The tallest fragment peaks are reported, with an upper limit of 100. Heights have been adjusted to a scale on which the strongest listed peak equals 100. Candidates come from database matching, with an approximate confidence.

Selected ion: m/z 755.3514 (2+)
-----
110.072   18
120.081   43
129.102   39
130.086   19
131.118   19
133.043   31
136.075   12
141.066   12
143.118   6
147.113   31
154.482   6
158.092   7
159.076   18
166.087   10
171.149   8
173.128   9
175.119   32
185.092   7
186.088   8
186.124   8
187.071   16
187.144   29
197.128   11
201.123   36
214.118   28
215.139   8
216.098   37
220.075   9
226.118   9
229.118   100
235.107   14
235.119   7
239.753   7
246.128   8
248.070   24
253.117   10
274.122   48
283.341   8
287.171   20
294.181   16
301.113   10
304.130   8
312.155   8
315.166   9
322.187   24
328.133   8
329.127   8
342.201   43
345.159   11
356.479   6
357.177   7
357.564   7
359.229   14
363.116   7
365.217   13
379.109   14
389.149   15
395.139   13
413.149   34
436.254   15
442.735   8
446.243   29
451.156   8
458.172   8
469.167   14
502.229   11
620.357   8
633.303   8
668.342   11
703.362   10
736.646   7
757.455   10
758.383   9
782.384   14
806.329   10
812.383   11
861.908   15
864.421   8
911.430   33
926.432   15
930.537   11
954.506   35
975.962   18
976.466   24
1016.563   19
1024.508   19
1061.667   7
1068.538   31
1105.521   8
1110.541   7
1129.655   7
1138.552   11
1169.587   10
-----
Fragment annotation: imm. F at 120.08 | y1-18 at 129.10 | y1-17 at 130.09 | y1 at 147.11 | a3 at 158.09 | b3 at 186.09 | y2 at 294.18 | y3 at 365.22 | y4 at 436.25 | b6-17 at 469.17 | y6 at 668.34 | y7 at 782.38 | y8 at 911.43 | y9 at 1024.51 | y10 at 1138.55
Sequences that fit:
* GGAGENLENTMAAFK [firm]
Matched intensity: 19%; Backbone bonds with an ion: 10 of 14; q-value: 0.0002; Protein match: Glycerophosphodiester phosphodiesterase domain containing 1 (gdpd1, A0A8C4E752); Taxon: Dicentrarchus labrax; Neutral mass: 1508.688 Da

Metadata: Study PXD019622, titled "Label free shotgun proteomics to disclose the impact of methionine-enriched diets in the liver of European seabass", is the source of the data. The material is from Dicentrarchus labrax. Sample conditions: material: liver; time: 85 days of feeding. The protease here was trypsin. Source instrument: Q Exactive.